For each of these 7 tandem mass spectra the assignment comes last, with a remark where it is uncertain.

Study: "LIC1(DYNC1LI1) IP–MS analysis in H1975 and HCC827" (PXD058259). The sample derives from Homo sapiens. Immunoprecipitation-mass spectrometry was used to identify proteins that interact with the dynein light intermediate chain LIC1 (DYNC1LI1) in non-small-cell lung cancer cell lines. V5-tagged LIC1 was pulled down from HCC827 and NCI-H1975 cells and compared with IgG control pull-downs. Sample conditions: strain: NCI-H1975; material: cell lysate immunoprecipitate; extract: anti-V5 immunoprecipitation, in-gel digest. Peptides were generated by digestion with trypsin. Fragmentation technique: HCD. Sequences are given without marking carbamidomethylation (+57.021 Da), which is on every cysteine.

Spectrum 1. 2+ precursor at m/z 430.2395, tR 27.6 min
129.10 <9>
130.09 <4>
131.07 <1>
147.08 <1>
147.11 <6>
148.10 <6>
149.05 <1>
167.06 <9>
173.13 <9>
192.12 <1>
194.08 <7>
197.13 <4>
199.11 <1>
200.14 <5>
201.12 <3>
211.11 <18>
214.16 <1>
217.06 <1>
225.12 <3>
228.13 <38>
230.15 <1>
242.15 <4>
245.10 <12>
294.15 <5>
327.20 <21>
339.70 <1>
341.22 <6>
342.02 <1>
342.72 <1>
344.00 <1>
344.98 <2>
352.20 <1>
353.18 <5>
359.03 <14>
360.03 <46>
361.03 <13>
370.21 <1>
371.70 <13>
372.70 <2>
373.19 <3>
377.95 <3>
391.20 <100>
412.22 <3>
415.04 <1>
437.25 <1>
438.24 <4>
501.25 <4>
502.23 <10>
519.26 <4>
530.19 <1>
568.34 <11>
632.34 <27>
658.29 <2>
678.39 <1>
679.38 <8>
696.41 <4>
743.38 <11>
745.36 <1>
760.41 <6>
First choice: VQLQPM(ox)K (99%)
Matched peaks:
129.10 <9> y1-H2O
130.09 <4> y1-NH3
131.07 <1> none
147.08 <1> none
147.11 <6> y1
148.10 <6> none
149.05 <1> none
167.06 <9> none
173.13 <9> none
192.12 <1> none
194.08 <7> none
197.13 <4> none
199.11 <1> none
200.14 <5> a2
201.12 <3> none
211.11 <18> b2-NH3
214.16 <1> QL-CO internal
217.06 <1> none
225.12 <3> none
228.13 <38> b2
230.15 <1> y2-CH4SO
242.15 <4> QL internal
245.10 <12> PM(ox) internal
294.15 <5> y2
327.20 <21> y3-CH4SO
339.70 <1> none
341.22 <6> b3
342.02 <1> none
342.72 <1> none
344.00 <1> none
344.98 <2> none
352.20 <1> none
353.18 <5> none
359.03 <14> none
360.03 <46> none
361.03 <13> none
370.21 <1> QLQ internal
371.70 <13> none
372.70 <2> none
373.19 <3> y3-H2O
377.95 <3> none
391.20 <100> y3
412.22 <3> none
415.04 <1> none
437.25 <1> none
438.24 <4> none
501.25 <4> y4-H2O
502.23 <10> y4-NH3
519.26 <4> y4
530.19 <1> none
568.34 <11> y5-CH4SO
632.34 <27> y5
658.29 <2> none
678.39 <1> none
679.38 <8> none
696.41 <4> y6-CH4SO
743.38 <11> y6-NH3
745.36 <1> none
760.41 <6> y6

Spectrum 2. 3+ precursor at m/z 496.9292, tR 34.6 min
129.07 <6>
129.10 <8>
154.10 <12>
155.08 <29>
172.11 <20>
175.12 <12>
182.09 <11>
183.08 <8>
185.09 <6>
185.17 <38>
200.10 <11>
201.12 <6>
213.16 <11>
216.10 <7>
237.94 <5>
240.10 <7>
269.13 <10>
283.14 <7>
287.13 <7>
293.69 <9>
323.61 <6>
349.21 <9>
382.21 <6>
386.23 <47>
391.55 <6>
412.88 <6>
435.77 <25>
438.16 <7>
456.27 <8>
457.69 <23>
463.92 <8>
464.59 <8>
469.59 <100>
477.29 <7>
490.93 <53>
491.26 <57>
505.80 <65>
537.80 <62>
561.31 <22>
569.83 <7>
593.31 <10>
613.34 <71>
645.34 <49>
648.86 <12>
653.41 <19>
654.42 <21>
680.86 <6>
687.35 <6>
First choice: QASQGM(ox)VGQLAARR (99%)
Matched peaks:
129.07 <6> none
129.10 <8> none
154.10 <12> none
155.08 <29> none
172.11 <20> a2
175.12 <12> y1
182.09 <11> b2-H2O
183.08 <8> b2-NH3
185.09 <6> none
185.17 <38> none
200.10 <11> b2
201.12 <6> none
213.16 <11> none
216.10 <7> SQ internal
237.94 <5> none
240.10 <7> none
269.13 <10> b3-H2O
283.14 <7> none
287.13 <7> b3
293.69 <9> y5++
323.61 <6> none
349.21 <9> y6-NH3++
382.21 <6> none
386.23 <47> y7++
391.55 <6> none
412.88 <6> none
435.77 <25> y8++
438.16 <7> none
456.27 <8> y4-NH3
457.69 <23> none
463.92 <8> none
464.59 <8> none
469.59 <100> none
477.29 <7> none
490.93 <53> parent-H2O+++
491.26 <57> parent-NH3+++
505.80 <65> y10-CH4SO++
537.80 <62> y10++
561.31 <22> none
569.83 <7> none
593.31 <10> y11-NH3++
613.34 <71> y12-CH4SO++
645.34 <49> y12++
648.86 <12> y13-CH4SO++
653.41 <19> none
654.42 <21> none
680.86 <6> y13++
687.35 <6> none

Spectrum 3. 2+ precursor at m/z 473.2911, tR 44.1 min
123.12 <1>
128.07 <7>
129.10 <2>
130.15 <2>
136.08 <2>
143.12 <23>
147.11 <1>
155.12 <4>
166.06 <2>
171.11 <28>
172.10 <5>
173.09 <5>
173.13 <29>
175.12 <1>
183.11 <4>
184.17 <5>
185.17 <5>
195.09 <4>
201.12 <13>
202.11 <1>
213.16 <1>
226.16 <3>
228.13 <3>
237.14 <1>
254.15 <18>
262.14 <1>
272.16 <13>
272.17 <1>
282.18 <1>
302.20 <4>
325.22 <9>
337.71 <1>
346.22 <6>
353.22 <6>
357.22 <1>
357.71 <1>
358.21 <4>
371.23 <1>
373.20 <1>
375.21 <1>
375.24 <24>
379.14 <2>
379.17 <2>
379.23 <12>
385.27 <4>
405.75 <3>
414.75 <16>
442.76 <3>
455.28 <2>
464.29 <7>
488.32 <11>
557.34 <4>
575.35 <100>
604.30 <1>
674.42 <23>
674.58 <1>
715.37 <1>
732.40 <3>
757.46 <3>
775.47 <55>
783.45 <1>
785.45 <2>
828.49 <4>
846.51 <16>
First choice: GLLSVTVTR (80%)
Matched peaks:
123.12 <1> none
128.07 <7> none
129.10 <2> none
130.15 <2> none
136.08 <2> none
143.12 <23> a2
147.11 <1> none
155.12 <4> none
166.06 <2> none
171.11 <28> b2
172.10 <5> none
173.09 <5> none
173.13 <29> LS-CO internal
175.12 <1> y1
183.11 <4> LS-H2O internal
184.17 <5> none
185.17 <5> none
195.09 <4> none
201.12 <13> LS internal
202.11 <1> none
213.16 <1> none
226.16 <3> none
228.13 <3> none
237.14 <1> none
254.15 <18> none
262.14 <1> none
272.16 <13> none
272.17 <1> none
282.18 <1> none
302.20 <4> none
325.22 <9> none
337.71 <1> none
346.22 <6> none
353.22 <6> b4-H2O
357.22 <1> y3-H2O
357.71 <1> none
358.21 <4> y3-NH3
371.23 <1> b4
373.20 <1> none
375.21 <1> none
375.24 <24> y3
379.14 <2> none
379.17 <2> none
379.23 <12> y7-H2O++
385.27 <4> none
405.75 <3> none
414.75 <16> none
442.76 <3> none
455.28 <2> none
464.29 <7> parent-H2O++
488.32 <11> none
557.34 <4> y5-H2O
575.35 <100> y5
604.30 <1> none
674.42 <23> none
674.58 <1> none
715.37 <1> none
732.40 <3> none
757.46 <3> y7-H2O
775.47 <55> y7
783.45 <1> none
785.45 <2> none
828.49 <4> none
846.51 <16> none

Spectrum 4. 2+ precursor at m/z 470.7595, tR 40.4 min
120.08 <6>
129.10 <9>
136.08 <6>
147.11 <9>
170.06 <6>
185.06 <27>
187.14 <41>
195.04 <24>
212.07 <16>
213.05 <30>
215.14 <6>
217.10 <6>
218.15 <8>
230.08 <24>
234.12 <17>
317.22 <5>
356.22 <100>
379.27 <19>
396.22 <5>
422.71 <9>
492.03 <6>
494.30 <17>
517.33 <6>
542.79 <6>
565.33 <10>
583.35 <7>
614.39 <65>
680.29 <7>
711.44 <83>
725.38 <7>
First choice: DNPPSLVAK (99%)
Matched peaks:
120.08 <6> none
129.10 <9> y1-H2O
136.08 <6> none
147.11 <9> y1
170.06 <6> none
185.06 <27> none
187.14 <41> none
195.04 <24> none
212.07 <16> b2-H2O
213.05 <30> b2-NH3
215.14 <6> none
217.10 <6> none
218.15 <8> y2
230.08 <24> b2
234.12 <17> none
317.22 <5> y3
356.22 <100> y7++
379.27 <19> none
396.22 <5> none
422.71 <9> none
492.03 <6> none
494.30 <17> PPSLV internal
517.33 <6> y5
542.79 <6> none
565.33 <10> PPSLVA internal
583.35 <7> none
614.39 <65> y6
680.29 <7> none
711.44 <83> y7
725.38 <7> none

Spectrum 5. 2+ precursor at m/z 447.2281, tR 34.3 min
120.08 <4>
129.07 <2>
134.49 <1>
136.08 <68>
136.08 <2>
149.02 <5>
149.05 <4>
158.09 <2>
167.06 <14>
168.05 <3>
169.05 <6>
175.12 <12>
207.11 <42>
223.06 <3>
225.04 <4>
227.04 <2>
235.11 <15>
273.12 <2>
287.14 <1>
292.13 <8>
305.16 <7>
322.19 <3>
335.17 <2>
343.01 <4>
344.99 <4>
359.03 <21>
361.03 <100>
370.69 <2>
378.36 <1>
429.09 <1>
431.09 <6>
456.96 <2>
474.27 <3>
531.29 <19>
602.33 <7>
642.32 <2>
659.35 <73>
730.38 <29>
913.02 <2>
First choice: YAGAGGLER (99%)
Matched peaks:
120.08 <4> none
129.07 <2> AG internal
134.49 <1> none
136.08 <68> imm Y
136.08 <2> none
149.02 <5> none
149.05 <4> none
158.09 <2> y1-NH3
167.06 <14> none
168.05 <3> none
169.05 <6> none
175.12 <12> y1
207.11 <42> a2
223.06 <3> none
225.04 <4> none
227.04 <2> none
235.11 <15> b2
273.12 <2> none
287.14 <1> y2-NH3
292.13 <8> b3
305.16 <7> none
322.19 <3> none
335.17 <2> none
343.01 <4> none
344.99 <4> none
359.03 <21> none
361.03 <100> none
370.69 <2> none
378.36 <1> none
429.09 <1> none
431.09 <6> none
456.96 <2> none
474.27 <3> y4
531.29 <19> y5
602.33 <7> y6
642.32 <2> y7-NH3
659.35 <73> y7
730.38 <29> y8
913.02 <2> none

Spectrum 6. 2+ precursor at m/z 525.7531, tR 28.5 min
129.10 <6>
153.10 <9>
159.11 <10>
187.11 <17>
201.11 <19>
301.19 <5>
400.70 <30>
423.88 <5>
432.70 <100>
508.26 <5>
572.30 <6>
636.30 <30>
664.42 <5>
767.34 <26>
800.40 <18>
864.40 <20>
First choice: VSPMTM(ox)SGPK (85%)
Matched peaks:
129.10 <6> y1-H2O
153.10 <9> none
159.11 <10> a2
187.11 <17> b2
201.11 <19> none
301.19 <5> y3
400.70 <30> y8-CH4SO++
423.88 <5> none
432.70 <100> y8++
508.26 <5> none
572.30 <6> y6-CH4SO
636.30 <30> y6
664.42 <5> none
767.34 <26> y7
800.40 <18> y8-CH4SO
864.40 <20> y8

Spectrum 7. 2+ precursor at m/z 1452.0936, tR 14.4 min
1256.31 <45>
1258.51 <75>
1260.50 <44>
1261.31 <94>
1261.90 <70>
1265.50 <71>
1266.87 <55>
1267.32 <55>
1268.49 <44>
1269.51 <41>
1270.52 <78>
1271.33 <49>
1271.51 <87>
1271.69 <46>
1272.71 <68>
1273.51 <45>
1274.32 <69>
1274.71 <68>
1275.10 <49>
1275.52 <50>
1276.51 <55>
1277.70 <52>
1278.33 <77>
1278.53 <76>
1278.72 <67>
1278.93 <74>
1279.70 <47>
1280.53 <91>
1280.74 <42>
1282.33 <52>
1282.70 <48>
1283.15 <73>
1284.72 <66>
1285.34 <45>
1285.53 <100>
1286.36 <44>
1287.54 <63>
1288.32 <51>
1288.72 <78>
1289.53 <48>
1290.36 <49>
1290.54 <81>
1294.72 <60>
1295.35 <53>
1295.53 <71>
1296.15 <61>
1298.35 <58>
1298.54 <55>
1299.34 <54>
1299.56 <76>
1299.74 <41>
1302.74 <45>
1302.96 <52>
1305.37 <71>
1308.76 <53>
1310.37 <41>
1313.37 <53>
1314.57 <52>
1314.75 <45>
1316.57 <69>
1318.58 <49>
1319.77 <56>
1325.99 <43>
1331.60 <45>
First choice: unidentified